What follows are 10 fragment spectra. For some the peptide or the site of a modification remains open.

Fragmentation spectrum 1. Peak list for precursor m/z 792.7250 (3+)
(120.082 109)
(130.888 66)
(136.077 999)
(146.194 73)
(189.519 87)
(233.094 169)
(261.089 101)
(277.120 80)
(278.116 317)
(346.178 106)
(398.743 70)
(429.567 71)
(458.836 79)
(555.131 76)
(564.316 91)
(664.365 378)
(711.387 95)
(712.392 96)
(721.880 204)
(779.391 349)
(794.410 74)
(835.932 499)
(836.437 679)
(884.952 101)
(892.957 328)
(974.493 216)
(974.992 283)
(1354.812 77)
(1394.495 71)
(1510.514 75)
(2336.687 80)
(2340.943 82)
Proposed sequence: no reliable match

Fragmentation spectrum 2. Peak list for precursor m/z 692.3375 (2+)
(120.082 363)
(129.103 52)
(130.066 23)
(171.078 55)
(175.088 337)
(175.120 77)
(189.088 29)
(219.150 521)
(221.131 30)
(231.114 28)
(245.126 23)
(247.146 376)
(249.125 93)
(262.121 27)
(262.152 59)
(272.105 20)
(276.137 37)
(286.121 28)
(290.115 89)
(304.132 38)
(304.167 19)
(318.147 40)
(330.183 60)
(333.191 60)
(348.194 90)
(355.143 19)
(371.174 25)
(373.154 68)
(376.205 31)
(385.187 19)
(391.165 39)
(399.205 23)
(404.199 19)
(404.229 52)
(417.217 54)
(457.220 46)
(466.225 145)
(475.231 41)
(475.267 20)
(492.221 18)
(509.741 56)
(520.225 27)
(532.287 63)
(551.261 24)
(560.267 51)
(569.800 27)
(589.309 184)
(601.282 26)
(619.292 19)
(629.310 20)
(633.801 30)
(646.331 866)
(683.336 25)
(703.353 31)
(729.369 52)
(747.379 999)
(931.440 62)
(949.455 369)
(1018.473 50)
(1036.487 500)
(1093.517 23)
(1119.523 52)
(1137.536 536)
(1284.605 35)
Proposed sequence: unknown

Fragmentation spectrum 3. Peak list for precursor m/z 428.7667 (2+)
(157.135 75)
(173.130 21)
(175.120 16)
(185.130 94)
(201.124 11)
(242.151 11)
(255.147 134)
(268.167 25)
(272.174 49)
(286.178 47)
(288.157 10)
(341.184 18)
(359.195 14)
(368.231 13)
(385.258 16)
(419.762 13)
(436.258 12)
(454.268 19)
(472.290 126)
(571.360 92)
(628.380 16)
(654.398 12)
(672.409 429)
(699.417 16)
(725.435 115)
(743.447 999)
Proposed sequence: LADLGVLR 0.35; or VTIASLPR 0.10; or anything else 0.55
What each peak is under the best match:
* 157.135 = a2
* 175.120 = y1
* 185.130 = b2
* 419.762 = parent-H2O^2
* 654.398 = y6-H2O
* 672.409 = y6
* 725.435 = y7-H2O
* 743.447 = y7

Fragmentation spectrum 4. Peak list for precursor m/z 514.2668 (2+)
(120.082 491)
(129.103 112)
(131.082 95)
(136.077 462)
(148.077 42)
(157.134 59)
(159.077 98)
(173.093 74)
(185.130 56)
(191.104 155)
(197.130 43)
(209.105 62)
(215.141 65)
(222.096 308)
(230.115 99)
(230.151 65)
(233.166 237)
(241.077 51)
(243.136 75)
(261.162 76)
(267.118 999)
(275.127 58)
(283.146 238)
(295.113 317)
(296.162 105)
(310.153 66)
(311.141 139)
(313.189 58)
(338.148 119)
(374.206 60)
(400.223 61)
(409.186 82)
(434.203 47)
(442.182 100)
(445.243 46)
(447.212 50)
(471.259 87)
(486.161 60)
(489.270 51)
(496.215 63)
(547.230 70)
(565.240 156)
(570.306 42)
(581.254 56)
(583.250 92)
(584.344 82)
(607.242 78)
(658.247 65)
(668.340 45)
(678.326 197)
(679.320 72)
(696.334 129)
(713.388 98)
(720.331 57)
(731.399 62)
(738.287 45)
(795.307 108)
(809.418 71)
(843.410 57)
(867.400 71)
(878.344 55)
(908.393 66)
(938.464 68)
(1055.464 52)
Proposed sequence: unassigned

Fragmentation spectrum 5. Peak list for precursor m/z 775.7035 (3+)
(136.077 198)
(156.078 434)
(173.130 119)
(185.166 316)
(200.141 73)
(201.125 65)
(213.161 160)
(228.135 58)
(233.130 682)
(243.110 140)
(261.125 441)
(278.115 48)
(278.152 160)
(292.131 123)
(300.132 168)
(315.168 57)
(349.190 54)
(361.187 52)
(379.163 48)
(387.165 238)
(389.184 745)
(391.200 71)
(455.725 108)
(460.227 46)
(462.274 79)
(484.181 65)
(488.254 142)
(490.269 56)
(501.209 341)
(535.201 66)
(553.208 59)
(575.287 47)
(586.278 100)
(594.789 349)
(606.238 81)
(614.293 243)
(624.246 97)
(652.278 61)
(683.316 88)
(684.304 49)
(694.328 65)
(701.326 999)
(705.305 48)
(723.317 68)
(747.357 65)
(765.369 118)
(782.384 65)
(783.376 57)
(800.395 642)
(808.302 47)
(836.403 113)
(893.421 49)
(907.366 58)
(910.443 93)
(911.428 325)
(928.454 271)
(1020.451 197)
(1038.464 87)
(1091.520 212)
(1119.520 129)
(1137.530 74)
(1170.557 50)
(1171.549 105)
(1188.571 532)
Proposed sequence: unidentified

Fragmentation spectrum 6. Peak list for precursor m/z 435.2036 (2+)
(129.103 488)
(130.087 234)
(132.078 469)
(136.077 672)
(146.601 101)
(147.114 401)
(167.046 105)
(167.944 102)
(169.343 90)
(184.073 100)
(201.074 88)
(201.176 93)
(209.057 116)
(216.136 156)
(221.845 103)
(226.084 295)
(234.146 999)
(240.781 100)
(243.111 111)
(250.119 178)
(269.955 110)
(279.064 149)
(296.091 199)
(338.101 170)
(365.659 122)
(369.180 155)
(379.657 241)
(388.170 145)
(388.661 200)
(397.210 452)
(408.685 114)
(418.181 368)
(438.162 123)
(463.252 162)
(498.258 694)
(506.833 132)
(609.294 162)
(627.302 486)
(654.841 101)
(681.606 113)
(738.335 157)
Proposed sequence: NQETYSK 0.90
Calculated monoisotopic mass: 868.3927 Da
Matched intensity: 57%
Source protein: AT-rich interactive domain-containing protein 4A isoform X2 (LOC113504862, A0A7E5WQX1)
Organism: Trichoplusia ni
What each peak is:
* 129.103 = y1-H2O
* 130.087 = y1-NH3
* 136.077 = Y immonium
* 147.114 = y1
* 216.136 = y2-H2O
* 226.084 = b2-NH3
* 234.146 = y2
* 243.111 = b2
* 369.180 = y6-H2O^2
* 397.210 = y3
* 498.258 = y4
* 609.294 = y5-H2O
* 627.302 = y5
* 738.335 = y6-NH3

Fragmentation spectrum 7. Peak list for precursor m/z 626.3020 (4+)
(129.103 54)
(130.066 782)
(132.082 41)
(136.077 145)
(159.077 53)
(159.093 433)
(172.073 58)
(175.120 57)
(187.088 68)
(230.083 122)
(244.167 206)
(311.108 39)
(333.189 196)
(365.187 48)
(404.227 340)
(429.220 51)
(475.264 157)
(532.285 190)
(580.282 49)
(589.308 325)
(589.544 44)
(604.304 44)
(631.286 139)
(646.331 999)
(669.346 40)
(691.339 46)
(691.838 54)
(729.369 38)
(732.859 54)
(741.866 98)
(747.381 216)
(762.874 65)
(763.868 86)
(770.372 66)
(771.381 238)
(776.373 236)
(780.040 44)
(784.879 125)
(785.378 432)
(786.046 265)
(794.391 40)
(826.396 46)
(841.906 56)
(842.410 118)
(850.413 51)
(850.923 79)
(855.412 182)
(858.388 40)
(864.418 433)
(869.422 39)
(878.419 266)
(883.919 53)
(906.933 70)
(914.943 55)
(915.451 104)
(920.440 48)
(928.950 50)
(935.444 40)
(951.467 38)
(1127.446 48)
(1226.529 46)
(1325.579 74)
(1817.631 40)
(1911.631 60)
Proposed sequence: not identified

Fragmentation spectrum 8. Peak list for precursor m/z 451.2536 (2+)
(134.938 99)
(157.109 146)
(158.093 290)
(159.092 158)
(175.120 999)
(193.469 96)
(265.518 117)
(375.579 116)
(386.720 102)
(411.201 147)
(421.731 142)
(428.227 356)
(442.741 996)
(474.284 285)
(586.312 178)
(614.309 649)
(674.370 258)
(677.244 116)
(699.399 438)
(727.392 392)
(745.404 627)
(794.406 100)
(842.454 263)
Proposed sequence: RAAEWLR 0.85; or anything else 0.15
Calculated monoisotopic mass: 900.4930 Da
Matched intensity: 84%
Source protein: Uncharacterized protein LOC113495989 isoform X1 (LOC113495989, A0A7E5VRB3)
Organism: Trichoplusia ni
What each peak is:
* 157.109 = y1-H2O
* 158.093 = y1-NH3
* 159.092 = W immonium
* 175.120 = y1
* 411.201 = b4-NH3
* 428.227 = b4
* 442.741 = parent-NH3^2
* 474.284 = y3
* 586.312 = y4-NH3
* 614.309 = b5
* 674.370 = y5
* 699.399 = a6
* 727.392 = b6
* 745.404 = y6

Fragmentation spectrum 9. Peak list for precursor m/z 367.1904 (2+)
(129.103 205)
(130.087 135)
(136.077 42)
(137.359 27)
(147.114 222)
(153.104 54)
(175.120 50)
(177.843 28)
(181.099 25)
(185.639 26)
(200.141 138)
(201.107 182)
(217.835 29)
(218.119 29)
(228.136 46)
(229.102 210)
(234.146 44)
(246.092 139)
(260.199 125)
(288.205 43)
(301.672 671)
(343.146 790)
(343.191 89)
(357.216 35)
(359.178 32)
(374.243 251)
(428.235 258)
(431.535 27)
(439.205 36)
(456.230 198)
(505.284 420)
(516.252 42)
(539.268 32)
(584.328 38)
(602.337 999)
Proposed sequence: none found

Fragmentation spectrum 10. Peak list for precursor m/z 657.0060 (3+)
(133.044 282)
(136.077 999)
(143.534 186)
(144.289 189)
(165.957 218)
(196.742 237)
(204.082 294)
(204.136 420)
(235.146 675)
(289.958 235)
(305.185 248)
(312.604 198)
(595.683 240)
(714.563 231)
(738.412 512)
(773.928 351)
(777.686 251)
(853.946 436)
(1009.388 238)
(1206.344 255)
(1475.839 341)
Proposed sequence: VYC[+57.0215]APLNFRDIMLATGK 0.90
Calculated monoisotopic mass: 1967.9961 Da
Matched intensity: 56%
Source protein: Fatty acid synthase (LOC113498344, A0A7E5W0P0)
Organism: Trichoplusia ni
What each peak is:
* 133.044 = C(cam) immonium
* 136.077 = Y immonium
* 204.136 = y2
* 235.146 = a2
* 305.185 = y3
* 738.412 = y13^2
* 773.928 = y14^2
* 853.946 = y15^2

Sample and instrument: Sample organism: Trichoplusia ni. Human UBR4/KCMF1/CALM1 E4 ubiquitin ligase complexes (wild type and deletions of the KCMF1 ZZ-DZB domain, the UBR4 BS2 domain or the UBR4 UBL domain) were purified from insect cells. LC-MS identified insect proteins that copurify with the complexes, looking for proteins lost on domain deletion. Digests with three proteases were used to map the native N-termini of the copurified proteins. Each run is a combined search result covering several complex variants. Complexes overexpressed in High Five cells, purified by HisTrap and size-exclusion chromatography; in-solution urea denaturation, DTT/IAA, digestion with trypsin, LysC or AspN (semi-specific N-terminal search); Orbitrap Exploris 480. Sample conditions: strain: High Five cells; material: purified recombinant human UBR4/KCMF1/CALM1 complex with copurified insect proteins; extract: HisTrap affinity and size-exclusion purification. Protein digestion was performed with trypsin. Instrument: Orbitrap Exploris 480; fragmentation: HCD.